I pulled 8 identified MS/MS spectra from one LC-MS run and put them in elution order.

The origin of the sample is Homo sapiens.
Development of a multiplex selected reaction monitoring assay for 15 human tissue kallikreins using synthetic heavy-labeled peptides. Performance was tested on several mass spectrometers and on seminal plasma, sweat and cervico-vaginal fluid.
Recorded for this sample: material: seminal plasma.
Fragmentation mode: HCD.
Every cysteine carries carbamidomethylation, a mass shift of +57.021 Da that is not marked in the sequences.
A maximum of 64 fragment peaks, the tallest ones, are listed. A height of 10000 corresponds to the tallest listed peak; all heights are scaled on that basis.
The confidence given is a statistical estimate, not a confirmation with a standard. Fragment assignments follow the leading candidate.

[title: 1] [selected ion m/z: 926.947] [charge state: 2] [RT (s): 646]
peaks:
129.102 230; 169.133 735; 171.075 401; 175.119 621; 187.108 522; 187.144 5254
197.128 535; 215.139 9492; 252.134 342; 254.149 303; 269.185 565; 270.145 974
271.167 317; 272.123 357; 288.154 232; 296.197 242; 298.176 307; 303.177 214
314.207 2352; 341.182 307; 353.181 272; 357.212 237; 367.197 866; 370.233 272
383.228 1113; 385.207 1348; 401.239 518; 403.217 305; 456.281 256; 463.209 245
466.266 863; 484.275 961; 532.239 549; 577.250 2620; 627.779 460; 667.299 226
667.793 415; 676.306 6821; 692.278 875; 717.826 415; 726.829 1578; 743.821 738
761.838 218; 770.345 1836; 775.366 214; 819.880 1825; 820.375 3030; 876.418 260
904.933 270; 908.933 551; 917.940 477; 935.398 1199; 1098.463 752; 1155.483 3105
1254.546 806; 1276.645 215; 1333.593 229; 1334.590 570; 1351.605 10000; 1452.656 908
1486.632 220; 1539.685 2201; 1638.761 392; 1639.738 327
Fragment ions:
175.119 → y1
303.177 → y2
463.209 → y3
577.250 → y4
692.278 → y5
820.375 → y6
935.398 → y7
1098.463 → y8
1155.483 → y9
1254.546 → y10
627.779 → y10++
1351.605 → y11
676.306 → y11++
1452.656 → y12
726.829 → y12++
1539.685 → y13
770.345 → y13++
1638.761 → y14
819.880 → y14++
876.418 → y15++
215.139 → b2
314.207 → b3
401.239 → b4
1276.645 → b12
1333.593 → y11-H2O
667.299 → y11-H2O++
667.793 → y11-NH3++
717.826 → y12-H2O++
761.838 → y13-NH3++
197.128 → b2-H2O
296.197 → b3-H2O
383.228 → b4-H2O
484.275 → b5-H2O
187.144 → a2
917.940 → parent-H2O++
187.108 → int(VS)
254.149 → int(PVG)
270.145 → int(VST-H2O)
288.154 → int(VST)
298.176 → int(TPV)
385.207 → int(VSTP)
532.239 → int(PVGYD)
Candidate peptides:
  TLVSTPVGYDKDNCQR | very strong, 99%
Theoretical neutral mass: 1851.8785 Da
Source protein: Beta-microseminoprotein (MSMB, P08118)

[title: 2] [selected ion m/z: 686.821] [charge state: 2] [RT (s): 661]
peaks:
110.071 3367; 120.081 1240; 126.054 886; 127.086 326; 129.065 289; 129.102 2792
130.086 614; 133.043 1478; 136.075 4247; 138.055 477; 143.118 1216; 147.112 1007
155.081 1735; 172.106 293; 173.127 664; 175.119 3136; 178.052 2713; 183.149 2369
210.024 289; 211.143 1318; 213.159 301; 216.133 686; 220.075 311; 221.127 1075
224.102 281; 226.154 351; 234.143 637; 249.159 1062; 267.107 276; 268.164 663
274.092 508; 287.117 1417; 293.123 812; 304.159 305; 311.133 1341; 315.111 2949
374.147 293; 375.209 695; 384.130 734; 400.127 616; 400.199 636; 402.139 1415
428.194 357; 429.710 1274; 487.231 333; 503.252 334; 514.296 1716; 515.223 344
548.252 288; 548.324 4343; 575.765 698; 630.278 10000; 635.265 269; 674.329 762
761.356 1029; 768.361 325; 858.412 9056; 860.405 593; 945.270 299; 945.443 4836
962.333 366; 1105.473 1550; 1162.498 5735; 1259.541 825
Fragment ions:
175.119 → y1
304.159 → y2
514.296 → y4
674.329 → y5
761.356 → y6
858.412 → y7
429.710 → y7++
945.443 → y8
1105.473 → y9
1162.498 → y10
1259.541 → y11
630.278 → y11++
211.143 → b2
268.164 → b3
428.194 → b4
515.223 → b5
183.149 → a2
400.199 → a4
487.231 → a5
127.086 → int(PG-CO)
155.081 → int(PG)
315.111 → int(PGC)
402.139 → int(PGCS)
133.043 → C(cam) immonium
Candidate peptides:
  LPGCSPSCPLER | very strong, 99%
Theoretical neutral mass: 1371.6275 Da
Source protein: Prostatic acid phosphatase (ACP3, P15309)

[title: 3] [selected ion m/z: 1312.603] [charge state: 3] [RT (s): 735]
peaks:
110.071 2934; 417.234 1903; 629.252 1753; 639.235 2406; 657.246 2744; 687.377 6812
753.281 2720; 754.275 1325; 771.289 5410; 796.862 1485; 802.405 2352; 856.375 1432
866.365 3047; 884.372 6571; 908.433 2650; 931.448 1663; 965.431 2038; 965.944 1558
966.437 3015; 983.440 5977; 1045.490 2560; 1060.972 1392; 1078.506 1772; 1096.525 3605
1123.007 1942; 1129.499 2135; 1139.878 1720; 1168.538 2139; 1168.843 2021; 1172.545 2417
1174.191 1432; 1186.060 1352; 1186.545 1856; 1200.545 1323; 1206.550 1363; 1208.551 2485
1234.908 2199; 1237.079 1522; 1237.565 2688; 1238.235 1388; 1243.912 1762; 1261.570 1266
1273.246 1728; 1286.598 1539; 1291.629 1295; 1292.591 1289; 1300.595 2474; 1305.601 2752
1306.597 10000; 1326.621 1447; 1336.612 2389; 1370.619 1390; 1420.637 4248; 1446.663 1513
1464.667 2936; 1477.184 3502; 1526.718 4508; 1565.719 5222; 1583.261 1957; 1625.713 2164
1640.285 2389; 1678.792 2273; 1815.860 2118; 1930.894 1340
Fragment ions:
417.234 → y4
687.377 → y6
802.405 → y7
931.448 → y8
1045.490 → y9
1208.551 → y10
1336.612 → y11
1464.667 → y12
1565.719 → y13
1678.792 → y14
1815.860 → y15
908.433 → y15++
1930.894 → y16
965.944 → y16++
1123.007 → y19++
1172.545 → y20++
1305.601 → y22++
1420.637 → y24++
1477.184 → y25++
1526.718 → y26++
1583.261 → y27++
1640.285 → y28++
657.246 → b6
771.289 → b7
884.372 → b8
983.440 → b9
1096.525 → b10
1326.621 → b12
796.862 → b14++
1060.972 → b19++
1129.499 → b20++
1300.595 → b23++
639.235 → b6-H2O
753.281 → b7-H2O
866.365 → b8-H2O
965.431 → b9-H2O
1078.506 → b10-H2O
629.252 → a6
856.375 → a8
1306.597 → parent-H2O+++
110.071 → H immonium
Candidate peptides:
  ESSESHNIVITEHEVAQDDHLTQQYNEDRNPIST | very strong, 99%
Theoretical neutral mass: 3934.7842 Da
Source protein: Semenogelin-2 (SEMG2, Q02383)

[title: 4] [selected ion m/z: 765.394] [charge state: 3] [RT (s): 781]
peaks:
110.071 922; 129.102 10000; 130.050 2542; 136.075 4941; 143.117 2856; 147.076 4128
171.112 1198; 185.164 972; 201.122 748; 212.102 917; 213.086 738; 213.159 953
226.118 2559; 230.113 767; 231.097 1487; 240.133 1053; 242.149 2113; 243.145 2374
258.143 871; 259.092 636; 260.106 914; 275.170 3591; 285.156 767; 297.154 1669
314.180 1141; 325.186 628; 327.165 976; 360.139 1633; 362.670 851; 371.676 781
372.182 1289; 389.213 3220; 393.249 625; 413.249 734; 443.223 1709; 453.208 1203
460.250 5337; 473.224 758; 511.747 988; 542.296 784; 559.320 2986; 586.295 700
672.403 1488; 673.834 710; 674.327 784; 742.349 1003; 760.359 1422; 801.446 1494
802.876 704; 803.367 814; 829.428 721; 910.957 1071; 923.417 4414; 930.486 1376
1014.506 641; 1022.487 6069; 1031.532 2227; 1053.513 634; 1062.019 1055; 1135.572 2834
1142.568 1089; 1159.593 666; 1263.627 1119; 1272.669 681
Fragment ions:
147.076 → y1
275.170 → y2
389.213 → y3
460.250 → y4
559.320 → y5
672.403 → y6
801.446 → y7
930.486 → y8
1031.532 → y9
1159.593 → y10
1272.669 → y11
314.180 → b3
586.295 → b6
760.359 → b8
923.417 → b9
1022.487 → b10
511.747 → b10++
1135.572 → b11
1263.627 → b12
130.050 → y1-NH3
258.143 → y2-NH3
443.223 → y4-NH3
542.296 → y5-NH3
1014.506 → y9-NH3
1142.568 → y10-NH3
240.133 → b2-NH3
297.154 → b3-NH3
742.349 → b8-H2O
371.676 → b8-H2O++
453.208 → b9-H2O++
673.834 → b13-H2O++
674.327 → b13-NH3++
802.876 → b15-H2O++
803.367 → b15-NH3++
143.117 → int(VA-CO)
171.112 → int(VA)
185.164 → int(VL-CO)
212.102 → int(QT-H2O)
213.086 → int(TE-H2O)
213.159 → int(VL)
230.113 → int(QT)
231.097 → int(TE)
242.149 → int(LQ)
243.145 → int(NK)
259.092 → int(EE)
285.156 → int(VAN)
360.139 → int(TEE)
413.249 → int(VANK)
473.224 → int(TEEL)
136.075 → Y immonium
Candidate peptides:
  KQGGSQSSYVLQTEELVANKQ | very strong, 99%
Theoretical neutral mass: 2293.1550 Da
Source protein: Semenogelin-1 (SEMG1, P04279)

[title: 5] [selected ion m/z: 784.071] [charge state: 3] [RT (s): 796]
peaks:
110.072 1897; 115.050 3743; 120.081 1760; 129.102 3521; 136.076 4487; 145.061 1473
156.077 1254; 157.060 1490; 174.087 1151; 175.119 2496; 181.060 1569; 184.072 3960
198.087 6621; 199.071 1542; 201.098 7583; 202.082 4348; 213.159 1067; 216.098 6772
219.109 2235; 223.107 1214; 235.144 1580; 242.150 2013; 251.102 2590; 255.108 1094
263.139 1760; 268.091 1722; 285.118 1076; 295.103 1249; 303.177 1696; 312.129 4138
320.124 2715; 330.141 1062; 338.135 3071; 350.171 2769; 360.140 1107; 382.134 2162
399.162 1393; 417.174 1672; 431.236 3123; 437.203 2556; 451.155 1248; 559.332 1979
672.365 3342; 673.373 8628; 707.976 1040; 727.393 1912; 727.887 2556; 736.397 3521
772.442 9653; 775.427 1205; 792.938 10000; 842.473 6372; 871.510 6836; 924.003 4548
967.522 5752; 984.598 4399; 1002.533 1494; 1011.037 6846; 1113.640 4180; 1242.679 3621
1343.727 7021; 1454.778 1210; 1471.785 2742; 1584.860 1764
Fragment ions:
175.119 → y1
303.177 → y2
431.236 → y3
559.332 → y4
673.373 → y5
772.442 → y6
871.510 → y7
984.598 → y8
1113.640 → y9
1242.679 → y10
1343.727 → y11
672.365 → y11++
1471.785 → y12
736.397 → y12++
1584.860 → y13
792.938 → y13++
842.473 → y14++
924.003 → y15++
967.522 → y16++
1011.037 → y17++
115.050 → b2
202.082 → b3
330.141 → b4
417.174 → b5
727.393 → y12-H2O++
727.887 → y12-NH3++
184.072 → b3-H2O
312.129 → b4-H2O
399.162 → b5-H2O
174.087 → a3
145.061 → int(GS)
198.087 → int(SQ-H2O)
213.159 → int(VL)
216.098 → int(SQ)
223.107 → int(SY-CO)
235.144 → int(YV-CO)
242.150 → int(LQ)
251.102 → int(SY)
263.139 → int(YV)
320.124 → int(SSY-H2O)
338.135 → int(SSY)
350.171 → int(SYV)
360.140 → int(TEE)
437.203 → int(SSYV)
136.076 → Y immonium
Candidate peptides:
  GGSQSSYVLQTEELVVNKQQR | very strong, 99%
Theoretical neutral mass: 2349.1925 Da
Source protein: Semenogelin-2 (SEMG2, Q02383)

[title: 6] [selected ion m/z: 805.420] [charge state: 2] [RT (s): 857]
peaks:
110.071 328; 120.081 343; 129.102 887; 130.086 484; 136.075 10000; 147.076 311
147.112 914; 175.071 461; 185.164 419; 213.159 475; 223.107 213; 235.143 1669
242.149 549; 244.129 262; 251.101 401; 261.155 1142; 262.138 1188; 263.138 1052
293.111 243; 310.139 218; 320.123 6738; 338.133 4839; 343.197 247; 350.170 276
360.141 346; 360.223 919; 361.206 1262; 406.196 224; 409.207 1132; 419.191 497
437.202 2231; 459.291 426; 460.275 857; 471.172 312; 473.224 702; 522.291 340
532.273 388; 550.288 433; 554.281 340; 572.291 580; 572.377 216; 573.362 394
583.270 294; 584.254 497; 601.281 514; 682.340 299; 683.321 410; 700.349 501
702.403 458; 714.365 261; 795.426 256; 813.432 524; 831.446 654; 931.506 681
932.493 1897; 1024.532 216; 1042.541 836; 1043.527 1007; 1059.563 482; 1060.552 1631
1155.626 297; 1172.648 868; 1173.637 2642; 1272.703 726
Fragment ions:
147.112 → y1
262.138 → y2
361.206 → y3
460.275 → y4
573.362 → y5
702.403 → y6
831.446 → y7
932.493 → y8
1060.552 → y9
1173.637 → y10
1272.703 → y11
175.071 → b2
338.133 → b3
437.202 → b4
550.288 → b5
129.102 → y1-H2O
130.086 → y1-NH3
244.129 → y2-H2O
343.197 → y3-H2O
813.432 → y7-H2O
1042.541 → y9-H2O
1043.527 → y9-NH3
1155.626 → y10-H2O
320.123 → b3-H2O
419.191 → b4-H2O
532.273 → b5-H2O
147.076 → a2
310.139 → a3
409.207 → a4
522.291 → a5
185.164 → int(VL-CO)
213.159 → int(VL)
223.107 → int(SY-CO)
235.143 → int(YV-CO)
242.149 → int(LQ)
251.101 → int(SY)
263.138 → int(YV)
350.170 → int(SYV)
360.141 → int(TEE)
473.224 → int(TEEL)
136.075 → Y immonium
Candidate peptides:
  SSYVLQTEELVVN[Deamidated]K | very strong, 99%
Theoretical neutral mass: 1608.8247 Da
Source protein: Semenogelin-2 (SEMG2, Q02383)

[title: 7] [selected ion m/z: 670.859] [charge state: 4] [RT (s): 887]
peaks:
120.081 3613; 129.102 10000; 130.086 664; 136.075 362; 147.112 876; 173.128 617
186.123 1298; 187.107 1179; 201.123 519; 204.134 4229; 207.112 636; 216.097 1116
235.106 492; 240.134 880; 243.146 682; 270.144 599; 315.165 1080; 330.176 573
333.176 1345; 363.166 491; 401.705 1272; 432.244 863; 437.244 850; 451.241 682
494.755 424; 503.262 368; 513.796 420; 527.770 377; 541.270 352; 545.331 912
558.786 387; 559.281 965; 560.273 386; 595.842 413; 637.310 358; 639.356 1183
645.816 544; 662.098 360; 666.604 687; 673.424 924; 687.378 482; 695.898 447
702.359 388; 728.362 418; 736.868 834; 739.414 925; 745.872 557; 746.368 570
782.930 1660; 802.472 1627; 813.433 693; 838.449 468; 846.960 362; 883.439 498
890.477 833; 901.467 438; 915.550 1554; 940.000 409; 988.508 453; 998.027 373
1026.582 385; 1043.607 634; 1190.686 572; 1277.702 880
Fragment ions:
147.112 → y1
204.134 → y2
333.176 → y3
432.244 → y4
545.331 → y5
673.424 → y6
802.472 → y7
915.550 → y8
1043.607 → y9
1190.686 → y10
595.842 → y10++
1277.702 → y11
639.356 → y11++
695.898 → y12++
739.414 → y13++
782.930 → y14++
846.960 → y15++
890.477 → y16++
813.433 → y22+++
243.146 → b3
330.176 → b4
559.281 → b6
687.378 → b7
401.705 → b8++
901.467 → b9
451.241 → b9++
988.508 → b10
494.755 → b10++
558.786 → b11++
645.816 → b13++
702.359 → b14++
745.872 → b15++
883.439 → b17++
129.102 → y1-H2O
130.086 → y1-NH3
186.123 → y2-H2O
187.107 → y2-NH3
315.165 → y3-H2O
1026.582 → y9-NH3
513.796 → y9-NH3++
838.449 → y15-NH3++
207.112 → b5-H2O++
541.270 → b6-H2O
637.310 → b13-NH3++
736.868 → b15-H2O++
666.604 → parent-NH3++++
173.128 → int(SI-CO)
201.123 → int(SI)
216.097 → int(SQ)
235.106 → int(SF)
363.166 → int(SFQ)
120.081 → F immonium
746.368 → b15++ 13C
Candidate peptides:
  GGKSTQKDVSQSSISFQIEKLVEGK | very strong, 99%
Theoretical neutral mass: 2679.4079 Da
Source protein: Semenogelin-2 (SEMG2, Q02383)

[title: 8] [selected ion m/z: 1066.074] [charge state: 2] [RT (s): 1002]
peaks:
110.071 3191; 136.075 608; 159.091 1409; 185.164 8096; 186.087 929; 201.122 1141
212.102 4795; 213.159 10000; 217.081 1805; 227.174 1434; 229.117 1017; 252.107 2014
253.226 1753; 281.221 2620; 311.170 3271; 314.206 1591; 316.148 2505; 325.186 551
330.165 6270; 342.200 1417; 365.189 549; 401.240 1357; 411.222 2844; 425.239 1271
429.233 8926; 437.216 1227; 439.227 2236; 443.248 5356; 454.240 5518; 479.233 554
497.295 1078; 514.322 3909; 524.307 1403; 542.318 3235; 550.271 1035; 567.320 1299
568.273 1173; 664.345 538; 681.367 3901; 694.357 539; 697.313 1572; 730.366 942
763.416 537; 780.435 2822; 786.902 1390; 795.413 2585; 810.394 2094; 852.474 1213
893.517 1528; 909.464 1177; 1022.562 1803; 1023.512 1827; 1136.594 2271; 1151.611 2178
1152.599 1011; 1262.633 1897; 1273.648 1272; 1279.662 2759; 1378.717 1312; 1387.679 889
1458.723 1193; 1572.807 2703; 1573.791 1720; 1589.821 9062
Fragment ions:
454.240 → y4
567.320 → y5
681.367 → y6
780.435 → y7
893.517 → y8
1022.562 → y9
1151.611 → y10
1279.662 → y11
1378.717 → y12
1589.821 → y14
795.413 → y14++
909.464 → y16++
213.159 → b2
314.206 → b3
429.233 → b4
542.318 → b5
852.474 → b8
437.216 → y4-NH3
664.345 → y6-NH3
763.416 → y7-NH3
1262.633 → y11-NH3
1572.807 → y14-NH3
786.902 → y14-NH3++
411.222 → b4-H2O
524.307 → b5-H2O
185.164 → a2
401.240 → a4
514.322 → a5
186.087 → int(NA)
201.122 → int(VT)
212.102 → int(PN)
217.081 → int(TD)
229.117 → int(DL)
252.107 → int(HN)
311.170 → int(PNV)
316.148 → int(VTD)
325.186 → int(LPN)
330.165 → int(TDL)
342.200 → int(EIV)
439.227 → int(PNVQ)
479.233 → int(NIHN)
568.273 → int(PNVQE)
697.313 → int(PNVQEE)
110.071 → H immonium
Candidate peptides:
  LVTDLPNVQEEIVNIHNAL | very strong, 99%
Theoretical neutral mass: 2130.1321 Da
Source protein: Cysteine-rich secretory protein 1 (CRISP1, P54107)